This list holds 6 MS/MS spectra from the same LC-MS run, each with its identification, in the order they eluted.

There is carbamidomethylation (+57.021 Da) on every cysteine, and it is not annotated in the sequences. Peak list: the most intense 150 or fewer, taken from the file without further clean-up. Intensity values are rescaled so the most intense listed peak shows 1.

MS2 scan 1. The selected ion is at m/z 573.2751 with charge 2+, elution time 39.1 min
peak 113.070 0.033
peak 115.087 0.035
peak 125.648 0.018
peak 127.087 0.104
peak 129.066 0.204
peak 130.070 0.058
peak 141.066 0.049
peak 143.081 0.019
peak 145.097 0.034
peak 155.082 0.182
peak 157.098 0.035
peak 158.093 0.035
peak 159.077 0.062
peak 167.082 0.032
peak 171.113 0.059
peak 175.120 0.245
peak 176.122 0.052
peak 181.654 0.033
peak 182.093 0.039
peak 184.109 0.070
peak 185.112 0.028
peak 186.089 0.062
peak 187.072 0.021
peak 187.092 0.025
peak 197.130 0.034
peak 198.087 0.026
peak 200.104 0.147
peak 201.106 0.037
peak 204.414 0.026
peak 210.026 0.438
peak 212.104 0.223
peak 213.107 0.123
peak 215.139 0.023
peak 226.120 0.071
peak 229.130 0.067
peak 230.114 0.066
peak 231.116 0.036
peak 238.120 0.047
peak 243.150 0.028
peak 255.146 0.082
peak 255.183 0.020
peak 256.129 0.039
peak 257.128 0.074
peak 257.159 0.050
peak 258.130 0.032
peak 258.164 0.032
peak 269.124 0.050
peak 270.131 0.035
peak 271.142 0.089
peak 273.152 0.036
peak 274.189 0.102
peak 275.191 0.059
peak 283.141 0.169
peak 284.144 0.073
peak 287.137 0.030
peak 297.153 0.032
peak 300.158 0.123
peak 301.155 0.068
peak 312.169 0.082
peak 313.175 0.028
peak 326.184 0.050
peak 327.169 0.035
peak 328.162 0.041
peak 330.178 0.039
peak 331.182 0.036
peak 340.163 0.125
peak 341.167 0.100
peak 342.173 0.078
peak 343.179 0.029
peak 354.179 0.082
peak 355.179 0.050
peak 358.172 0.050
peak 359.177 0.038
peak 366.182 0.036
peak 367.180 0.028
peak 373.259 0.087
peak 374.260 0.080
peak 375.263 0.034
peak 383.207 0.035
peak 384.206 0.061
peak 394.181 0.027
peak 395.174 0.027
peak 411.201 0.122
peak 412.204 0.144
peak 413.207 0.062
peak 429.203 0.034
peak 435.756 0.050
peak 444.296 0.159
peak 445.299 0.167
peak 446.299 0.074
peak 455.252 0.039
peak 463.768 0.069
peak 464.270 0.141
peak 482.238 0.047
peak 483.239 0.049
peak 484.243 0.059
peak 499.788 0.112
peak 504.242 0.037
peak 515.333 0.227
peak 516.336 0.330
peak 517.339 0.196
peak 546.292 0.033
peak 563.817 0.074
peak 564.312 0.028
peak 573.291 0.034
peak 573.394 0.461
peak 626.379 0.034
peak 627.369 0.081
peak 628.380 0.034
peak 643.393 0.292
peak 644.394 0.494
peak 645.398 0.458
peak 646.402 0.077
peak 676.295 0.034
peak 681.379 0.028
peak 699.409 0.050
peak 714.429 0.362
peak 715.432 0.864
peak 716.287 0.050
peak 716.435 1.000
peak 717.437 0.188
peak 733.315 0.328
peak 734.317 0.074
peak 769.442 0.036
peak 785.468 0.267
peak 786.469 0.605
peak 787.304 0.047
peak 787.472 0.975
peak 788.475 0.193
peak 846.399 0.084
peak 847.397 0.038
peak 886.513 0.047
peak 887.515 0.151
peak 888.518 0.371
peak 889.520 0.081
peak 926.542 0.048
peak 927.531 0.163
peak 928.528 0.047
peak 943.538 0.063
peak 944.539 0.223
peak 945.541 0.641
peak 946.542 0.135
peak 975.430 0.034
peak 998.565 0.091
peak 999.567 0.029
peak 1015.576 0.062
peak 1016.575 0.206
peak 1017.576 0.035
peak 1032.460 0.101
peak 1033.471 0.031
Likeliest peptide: IGEIGGDAEER
Match confidence: 0.90
Could also be: none
Interpreted peaks:
- y1, 175.120
- y4, 504.242
- y6, 676.295
- y7, 733.315
- y8, 846.399
- y9, 975.430
- y10, 1032.460
- b2, 171.113
- b3, 300.158
- y1-NH3, 158.093
- y2-NH3, 287.137
- y7-NH3, 716.287
- y1 13C, 176.122
- y7 13C, 734.317
- y8 13C, 847.397
- y10 13C, 1033.471

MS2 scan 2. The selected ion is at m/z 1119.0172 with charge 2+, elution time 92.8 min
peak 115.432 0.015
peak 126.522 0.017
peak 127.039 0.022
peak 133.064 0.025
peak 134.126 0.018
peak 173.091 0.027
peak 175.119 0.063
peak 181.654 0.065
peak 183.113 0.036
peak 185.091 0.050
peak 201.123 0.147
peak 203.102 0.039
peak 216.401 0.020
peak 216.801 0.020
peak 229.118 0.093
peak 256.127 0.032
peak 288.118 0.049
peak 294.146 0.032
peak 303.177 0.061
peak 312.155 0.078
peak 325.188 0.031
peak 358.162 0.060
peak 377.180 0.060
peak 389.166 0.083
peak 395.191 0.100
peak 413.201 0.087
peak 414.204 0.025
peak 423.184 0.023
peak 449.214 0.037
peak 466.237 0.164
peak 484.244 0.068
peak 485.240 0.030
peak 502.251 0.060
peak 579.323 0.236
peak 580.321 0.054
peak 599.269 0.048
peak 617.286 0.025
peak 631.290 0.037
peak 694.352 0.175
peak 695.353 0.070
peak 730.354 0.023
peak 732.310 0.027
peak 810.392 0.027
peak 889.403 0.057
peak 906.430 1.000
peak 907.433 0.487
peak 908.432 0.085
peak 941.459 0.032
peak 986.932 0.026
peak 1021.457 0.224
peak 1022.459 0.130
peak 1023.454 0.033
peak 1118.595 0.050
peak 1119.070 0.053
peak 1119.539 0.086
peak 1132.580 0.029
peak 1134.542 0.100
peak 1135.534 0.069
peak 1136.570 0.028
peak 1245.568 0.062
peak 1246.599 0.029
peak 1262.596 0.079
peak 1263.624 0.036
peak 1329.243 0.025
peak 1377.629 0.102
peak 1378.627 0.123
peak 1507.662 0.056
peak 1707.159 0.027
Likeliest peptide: EVTTADLEDQLDPDDLYQR as its M+1 isotope
Match confidence: 0.99
Could also be: none
Interpreted peaks:
- y1, 175.119
- y2, 303.177
- y3, 466.237
- y4, 579.323
- y5, 694.352
- y7, 906.430
- y8, 1021.457
- y9, 1134.542
- y10, 1262.596
- y11, 1377.629
- b2, 229.118
- b5, 502.251
- b7, 730.354
- y3-NH3, 449.214
- y7-NH3, 889.403
- y10-NH3, 1245.568
- b3-H2O, 312.155
- b4-H2O, 413.201
- b5-H2O, 484.244
- b6-H2O, 599.269
- a2, 201.123
- int(TA), 173.091
- int(TT-H2O), 185.091
- int(TT), 203.102
- int(TAD), 288.118
- int(DLE), 358.162
- int(TTAD), 389.166
- b4-H2O 13C, 414.204
- y5 13C, 695.353
- y7 13C, 907.433
- y7 13C2, 908.432
- y8 13C, 1022.459
- y8 13C2, 1023.454
- y11 13C, 1378.627

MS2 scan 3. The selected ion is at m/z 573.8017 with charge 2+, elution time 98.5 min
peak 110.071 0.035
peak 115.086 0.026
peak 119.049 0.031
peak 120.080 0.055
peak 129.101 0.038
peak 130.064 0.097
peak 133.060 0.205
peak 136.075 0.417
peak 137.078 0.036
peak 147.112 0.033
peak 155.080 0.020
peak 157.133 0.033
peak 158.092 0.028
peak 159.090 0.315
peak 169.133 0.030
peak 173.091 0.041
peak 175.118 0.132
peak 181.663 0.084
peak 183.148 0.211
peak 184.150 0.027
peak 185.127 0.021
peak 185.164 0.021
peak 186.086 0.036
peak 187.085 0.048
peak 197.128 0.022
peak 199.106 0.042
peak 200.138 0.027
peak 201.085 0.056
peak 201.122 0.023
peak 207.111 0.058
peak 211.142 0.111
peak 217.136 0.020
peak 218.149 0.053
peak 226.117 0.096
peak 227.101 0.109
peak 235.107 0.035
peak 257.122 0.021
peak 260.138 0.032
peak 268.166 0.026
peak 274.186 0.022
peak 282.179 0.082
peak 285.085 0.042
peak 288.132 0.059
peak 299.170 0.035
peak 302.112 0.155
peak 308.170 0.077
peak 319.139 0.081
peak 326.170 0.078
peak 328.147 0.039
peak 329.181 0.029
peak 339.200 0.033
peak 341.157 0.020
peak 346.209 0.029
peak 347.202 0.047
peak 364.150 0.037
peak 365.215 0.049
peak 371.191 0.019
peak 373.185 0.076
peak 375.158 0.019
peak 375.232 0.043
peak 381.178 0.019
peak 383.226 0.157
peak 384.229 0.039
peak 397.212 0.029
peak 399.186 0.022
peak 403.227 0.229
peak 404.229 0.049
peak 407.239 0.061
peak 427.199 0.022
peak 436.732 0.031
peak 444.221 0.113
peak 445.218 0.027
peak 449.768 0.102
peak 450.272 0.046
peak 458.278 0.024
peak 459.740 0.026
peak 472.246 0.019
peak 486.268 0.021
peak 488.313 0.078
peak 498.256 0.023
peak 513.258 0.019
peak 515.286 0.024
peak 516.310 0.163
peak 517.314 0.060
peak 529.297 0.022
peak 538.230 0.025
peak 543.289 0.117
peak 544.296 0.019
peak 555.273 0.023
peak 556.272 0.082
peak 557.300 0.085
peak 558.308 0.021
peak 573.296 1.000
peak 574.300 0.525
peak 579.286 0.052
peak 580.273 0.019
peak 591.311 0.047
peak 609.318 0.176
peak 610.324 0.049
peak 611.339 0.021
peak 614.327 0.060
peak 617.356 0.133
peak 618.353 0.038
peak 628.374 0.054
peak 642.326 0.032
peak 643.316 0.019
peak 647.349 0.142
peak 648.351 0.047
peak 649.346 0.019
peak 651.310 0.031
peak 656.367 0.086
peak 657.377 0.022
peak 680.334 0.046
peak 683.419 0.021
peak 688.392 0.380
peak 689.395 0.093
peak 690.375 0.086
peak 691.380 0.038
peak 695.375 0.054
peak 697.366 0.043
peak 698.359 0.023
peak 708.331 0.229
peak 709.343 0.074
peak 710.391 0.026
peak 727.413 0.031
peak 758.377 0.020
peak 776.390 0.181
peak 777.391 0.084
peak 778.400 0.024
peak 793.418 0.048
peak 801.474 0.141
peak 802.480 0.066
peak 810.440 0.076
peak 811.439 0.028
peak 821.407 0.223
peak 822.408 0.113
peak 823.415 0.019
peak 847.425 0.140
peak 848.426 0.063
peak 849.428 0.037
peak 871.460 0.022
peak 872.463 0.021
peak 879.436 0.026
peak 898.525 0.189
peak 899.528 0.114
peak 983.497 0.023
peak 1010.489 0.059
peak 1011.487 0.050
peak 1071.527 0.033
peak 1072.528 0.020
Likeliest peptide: LPQFAVATWN
Match confidence: 0.90
Could also be: none
Interpreted peaks:
- y1, 133.060
- y2, 319.139
- b2, 211.142
- b3, 339.200
- b4, 486.268
- b5, 557.300
- b6, 656.367
- b7, 727.413
- y2-NH3, 302.112
- y6-H2O, 643.316
- b7-NH3, 710.391
- b8-H2O, 810.440
- a2, 183.148
- a6, 628.374
- immonium F, 120.080
- immonium W, 159.090
- a2 13C, 184.150
- b5 13C, 558.308
- b8-H2O 13C, 811.439

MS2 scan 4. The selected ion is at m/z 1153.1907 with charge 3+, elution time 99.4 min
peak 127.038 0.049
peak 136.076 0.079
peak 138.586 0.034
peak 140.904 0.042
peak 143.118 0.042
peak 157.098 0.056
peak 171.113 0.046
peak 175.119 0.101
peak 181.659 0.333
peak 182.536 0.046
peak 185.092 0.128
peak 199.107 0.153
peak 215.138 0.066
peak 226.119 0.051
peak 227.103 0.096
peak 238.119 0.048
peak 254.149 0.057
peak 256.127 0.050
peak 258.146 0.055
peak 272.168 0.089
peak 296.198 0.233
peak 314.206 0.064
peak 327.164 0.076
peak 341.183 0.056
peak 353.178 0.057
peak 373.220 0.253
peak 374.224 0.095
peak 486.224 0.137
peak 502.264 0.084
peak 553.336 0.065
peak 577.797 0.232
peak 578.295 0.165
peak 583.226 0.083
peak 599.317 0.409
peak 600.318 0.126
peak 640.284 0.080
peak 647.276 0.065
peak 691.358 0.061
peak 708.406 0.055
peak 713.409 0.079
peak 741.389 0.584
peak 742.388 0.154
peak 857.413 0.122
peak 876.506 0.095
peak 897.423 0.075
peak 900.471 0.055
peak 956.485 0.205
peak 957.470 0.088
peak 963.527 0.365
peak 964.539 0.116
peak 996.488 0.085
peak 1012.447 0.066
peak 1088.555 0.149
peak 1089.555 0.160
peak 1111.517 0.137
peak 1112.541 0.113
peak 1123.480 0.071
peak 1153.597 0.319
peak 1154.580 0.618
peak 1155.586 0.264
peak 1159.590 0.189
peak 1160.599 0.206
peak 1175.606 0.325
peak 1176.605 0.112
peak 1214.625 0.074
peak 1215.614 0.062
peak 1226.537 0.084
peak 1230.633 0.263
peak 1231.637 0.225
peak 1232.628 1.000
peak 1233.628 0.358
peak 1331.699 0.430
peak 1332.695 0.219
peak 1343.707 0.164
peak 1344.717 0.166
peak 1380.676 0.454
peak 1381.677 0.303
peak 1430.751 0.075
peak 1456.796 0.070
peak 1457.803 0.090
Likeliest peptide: DDPSSVDPSWHEFLVDYSPEPTSQPAAEPTR as its M+1 isotope
Match confidence: 0.90
Could also be: none
Interpreted peaks:
- y1, 175.119
- y2 2+, 138.586
- y3, 373.220
- y4, 502.264
- y7, 741.389
- y9, 956.485
- y11 2+, 577.797
- y13, 1380.676
- int(PSSVD), 486.224
- immonium Y, 136.076
- y3 13C, 374.224
- y11 2+ 13C, 578.295
- y7 13C, 742.388
- y13 13C, 1381.677

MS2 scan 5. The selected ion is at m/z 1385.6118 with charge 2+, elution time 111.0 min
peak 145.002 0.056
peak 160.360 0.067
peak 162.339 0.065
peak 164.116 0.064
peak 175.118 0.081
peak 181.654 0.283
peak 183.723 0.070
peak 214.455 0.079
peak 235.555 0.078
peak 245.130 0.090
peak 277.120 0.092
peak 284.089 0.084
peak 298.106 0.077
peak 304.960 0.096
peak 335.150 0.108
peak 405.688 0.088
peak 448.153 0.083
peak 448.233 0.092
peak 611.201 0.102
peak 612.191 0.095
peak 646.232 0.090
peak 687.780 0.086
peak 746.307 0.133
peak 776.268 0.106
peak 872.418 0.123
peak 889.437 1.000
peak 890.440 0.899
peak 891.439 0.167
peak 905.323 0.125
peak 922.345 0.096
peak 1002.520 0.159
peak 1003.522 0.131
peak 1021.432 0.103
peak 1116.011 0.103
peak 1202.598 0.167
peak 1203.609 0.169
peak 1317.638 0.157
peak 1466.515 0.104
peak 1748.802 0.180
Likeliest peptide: TDNGEEFEVPFADDAEIPGTWLCR as its M+2 isotope
Match confidence: 0.90
Could also be: none
Interpreted peaks:
- y1, 175.118
- y2, 335.150
- y3, 448.233
- y7, 889.437
- y8, 1002.520
- y10, 1202.598
- y11, 1317.638
- b6, 646.232
- b8, 922.345
- y7-NH3, 872.418
- b7-NH3, 776.268
- b8-NH3, 905.323
- int(PF), 245.130
- int(EF), 277.120
- y7 13C, 890.440
- y7 13C2, 891.439
- y8 13C, 1003.522
- y10 13C, 1203.609

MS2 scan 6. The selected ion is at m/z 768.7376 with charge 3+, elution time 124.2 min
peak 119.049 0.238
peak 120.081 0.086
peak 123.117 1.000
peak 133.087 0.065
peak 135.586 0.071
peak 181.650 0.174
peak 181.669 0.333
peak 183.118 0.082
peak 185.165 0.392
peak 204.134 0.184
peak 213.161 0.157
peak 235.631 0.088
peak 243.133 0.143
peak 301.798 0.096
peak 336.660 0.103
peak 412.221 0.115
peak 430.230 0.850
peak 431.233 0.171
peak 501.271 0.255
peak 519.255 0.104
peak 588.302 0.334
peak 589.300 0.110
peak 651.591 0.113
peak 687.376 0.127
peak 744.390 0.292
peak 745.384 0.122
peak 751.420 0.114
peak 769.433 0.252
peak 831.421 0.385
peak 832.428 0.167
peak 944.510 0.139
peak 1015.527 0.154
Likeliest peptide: LVTVDAAETFLEALSGVSAPEGK
Match confidence: 0.90
Could also be: none
Interpreted peaks:
- y2, 204.134
- y4, 430.230
- y5, 501.271
- y6, 588.302
- y7, 687.376
- y8, 744.390
- y9, 831.421
- y10, 944.510
- b2, 213.161
- y4-H2O, 412.221
- a2, 185.165
- int(LE), 243.133
- immonium F, 120.081
- y4 13C, 431.233
- y6 13C, 589.300
- y9 13C, 832.428

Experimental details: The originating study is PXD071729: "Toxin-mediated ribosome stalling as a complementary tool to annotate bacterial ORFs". Sample organism: Mycobacterium tuberculosis H37Rv. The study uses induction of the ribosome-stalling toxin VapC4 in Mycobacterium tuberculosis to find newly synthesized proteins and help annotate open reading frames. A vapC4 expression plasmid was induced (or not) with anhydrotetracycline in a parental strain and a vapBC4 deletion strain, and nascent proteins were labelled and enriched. Digestion: trypsin. MS used: Orbitrap Eclipse.